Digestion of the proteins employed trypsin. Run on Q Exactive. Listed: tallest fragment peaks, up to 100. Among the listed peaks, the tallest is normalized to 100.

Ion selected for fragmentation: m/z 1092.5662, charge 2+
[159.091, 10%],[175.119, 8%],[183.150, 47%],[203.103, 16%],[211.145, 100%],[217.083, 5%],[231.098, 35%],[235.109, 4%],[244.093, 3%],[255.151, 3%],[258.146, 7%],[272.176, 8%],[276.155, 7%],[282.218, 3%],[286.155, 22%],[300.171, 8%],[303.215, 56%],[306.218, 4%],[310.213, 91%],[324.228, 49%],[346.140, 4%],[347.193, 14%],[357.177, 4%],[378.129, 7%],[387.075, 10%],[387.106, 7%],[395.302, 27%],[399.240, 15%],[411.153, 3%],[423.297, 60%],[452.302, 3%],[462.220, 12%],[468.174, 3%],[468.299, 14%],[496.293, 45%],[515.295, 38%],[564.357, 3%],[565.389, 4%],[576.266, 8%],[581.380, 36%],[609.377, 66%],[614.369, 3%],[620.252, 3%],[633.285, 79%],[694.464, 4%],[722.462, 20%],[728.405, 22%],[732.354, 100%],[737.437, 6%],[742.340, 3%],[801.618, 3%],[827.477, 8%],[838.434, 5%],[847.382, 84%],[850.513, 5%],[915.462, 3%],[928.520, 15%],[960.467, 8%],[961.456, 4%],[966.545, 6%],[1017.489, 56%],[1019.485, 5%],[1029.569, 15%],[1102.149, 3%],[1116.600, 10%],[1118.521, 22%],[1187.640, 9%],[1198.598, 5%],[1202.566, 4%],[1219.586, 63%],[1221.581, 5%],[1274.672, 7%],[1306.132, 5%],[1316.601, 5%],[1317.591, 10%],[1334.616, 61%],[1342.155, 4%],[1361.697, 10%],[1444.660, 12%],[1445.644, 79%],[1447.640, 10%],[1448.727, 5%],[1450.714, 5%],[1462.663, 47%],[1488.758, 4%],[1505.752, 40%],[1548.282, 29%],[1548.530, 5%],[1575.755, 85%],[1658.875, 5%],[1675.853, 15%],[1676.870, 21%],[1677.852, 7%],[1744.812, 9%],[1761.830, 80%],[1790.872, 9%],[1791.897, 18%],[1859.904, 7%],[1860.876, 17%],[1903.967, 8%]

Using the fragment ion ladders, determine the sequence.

With m/z 1092.5662 and charge 2+, the precursor has a neutral mass of 2183.118 Da.

y series, read from the C-terminus, beginning at water plus a proton (19.018):
y2 276.155: +257.137 = a gap consistent with E + K, or R + T
y3 347.193: +71.038 = A
y4 462.220: +115.027 = D
y5 576.266: +114.046 = N
y6 633.285: +57.019 = G
y7 732.354: +99.069 = V
y8 847.382: +115.028 = D
y9 960.467: +113.085 = L/I
y10 1017.489: +57.022 = G
y12 1219.586: +202.097 = a gap consistent with A + M, or T + T
y13 1334.616: +115.030 = D
y14 1462.663: +128.047 = Q
y15 1575.755: +113.092 = L/I
y16 1761.830: +186.075 = W
Last y ion to whole peptide (MH+): 422.30 = an unassigned stretch

b series, read from the N-terminus, starting from a proton (1.007):
b2 211.145: +210.138 = a gap consistent with L/I + P
b3 324.228: +113.083 = L/I
b4 423.297: +99.069 = V
b5 609.377: +186.080 = W
b6 722.462: +113.085 = L/I
b7 850.513: +128.051 = Q

The steps fix (210.138 Da)LVWLQD(202.097 Da)GLDVGNDA(257.137 Da), where a mass stands for residues that they leave open. Read L as L or I.

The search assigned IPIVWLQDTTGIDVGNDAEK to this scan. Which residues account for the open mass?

- IP: calculated 210.137, observed 210.138
- TT: calculated 202.095, observed 202.097
- EK: calculated 257.138, observed 257.137
The whole peptide comes to 2183.111 Da, against 2183.118 measured.

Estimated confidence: very strong
Fragment assignments: b2 = 211.145 | y7 = 732.354 | internal PIV = 310.213 | y15 = 1575.755 | y8 = 847.382 | y16 = 1761.830 | y6 = 633.285 | y14-17 = 1445.644 | b5 = 609.377 | y12 = 1219.586 | y13 = 1334.616 | b4 = 423.297 | y10 = 1017.489 | b3 = 324.228 | y14 = 1462.663 | a2 = 183.150 | internal PIVW = 496.293 | a5 = 581.380 | a4 = 395.302 | internal VW = 286.155 | b6 = 722.462 | internal TT = 203.103 | internal IVW = 399.240 | y3 = 347.193 | y14-18 = 1444.660 | y4 = 462.220 | y13-17 = 1317.591 | immonium W = 159.091 | y16-17 = 1744.812 | y9 = 960.467 | internal WL-28 = 272.176 | y5 = 576.266 | internal WL = 300.171 | y2-18 = 258.146 | y2 = 276.155 | internal PIVWLQ = 737.437 | y13-18 = 1316.601 | internal DT = 217.083 | b7 = 850.513 | internal LQD = 357.177 | y12-17 = 1202.566 | b3-18 = 306.218 | a6 = 694.464 | internal QD = 244.093
Further peaks fit a co-eluting peptide: TEFSEASEFDDLLDGLGSSSASTTVNVPDKR (3+), giving y1 = 175.119 | b2 = 231.098 | y2 = 303.215 | y4 = 515.295 | y6 = 728.405 | y7 = 827.477 | y8 = 928.520 | y9 = 1029.569 | y10 = 1116.600 | y11 = 1187.640 | y12 = 1274.672 | y13 = 1361.697 | y14 = 1448.727 | y15 = 1505.752 | y17 = 1675.853 | y19 = 1903.967